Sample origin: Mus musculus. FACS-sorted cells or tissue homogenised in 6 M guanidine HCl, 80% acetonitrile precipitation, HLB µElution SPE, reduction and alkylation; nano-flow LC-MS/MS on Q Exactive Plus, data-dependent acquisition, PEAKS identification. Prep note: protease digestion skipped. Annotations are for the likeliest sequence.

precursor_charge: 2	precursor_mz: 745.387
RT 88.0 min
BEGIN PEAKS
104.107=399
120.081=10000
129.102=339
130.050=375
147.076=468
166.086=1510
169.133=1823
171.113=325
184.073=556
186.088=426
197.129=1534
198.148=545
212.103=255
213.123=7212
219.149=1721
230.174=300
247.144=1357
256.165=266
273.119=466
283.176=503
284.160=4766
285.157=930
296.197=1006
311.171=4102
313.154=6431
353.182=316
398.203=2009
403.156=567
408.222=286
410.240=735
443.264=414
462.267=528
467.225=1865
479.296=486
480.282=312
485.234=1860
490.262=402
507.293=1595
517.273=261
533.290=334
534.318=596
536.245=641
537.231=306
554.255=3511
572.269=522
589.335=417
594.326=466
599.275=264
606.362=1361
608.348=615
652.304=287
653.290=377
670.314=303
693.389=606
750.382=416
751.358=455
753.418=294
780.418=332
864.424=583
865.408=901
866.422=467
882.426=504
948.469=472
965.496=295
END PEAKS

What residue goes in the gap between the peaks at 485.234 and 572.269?
Gap of 87.035 observed, consistent with residue mass 87.032 for serine (S).

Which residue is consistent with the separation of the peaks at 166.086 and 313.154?
The two peaks differ by 147.068; this matches phenylalanine (F), residue mass 147.068.

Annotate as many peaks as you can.
166.086: y1 | 313.154: y2 | 608.348: y5 | 213.123: b2 | 284.160: b3 | 398.203: b4 | 485.234: b5 | 572.269: b6 | 882.426: b9 | 467.225: b5-18 | 554.255: b6-18 | 750.382: b8-18 | 751.358: b8-17 | 864.424: b9-18 | 865.408: b9-17 | 256.165: a3 | 169.133: int(PV-28) | 171.113: int(VA) | 186.088: int(AN) | 197.129: int(PV) | 212.103: int(NP) | 219.149: int(VF-28) | 247.144: int(VF) | 273.119: int(ANS) | 285.157: int(VAN) | 296.197: int(PVV) | 311.171: int(PVN) | 408.222: int(PVNP) | 410.240: int(VNPV) | 443.264: int(PVVF) | 507.293: int(PVNPV) | 606.362: int(PVNPVV) | 120.081: imm. F

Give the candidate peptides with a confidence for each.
{"[+42.0106]-AVANSSPVNPVVFF": 0.99}

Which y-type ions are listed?
y1, y2 and y5.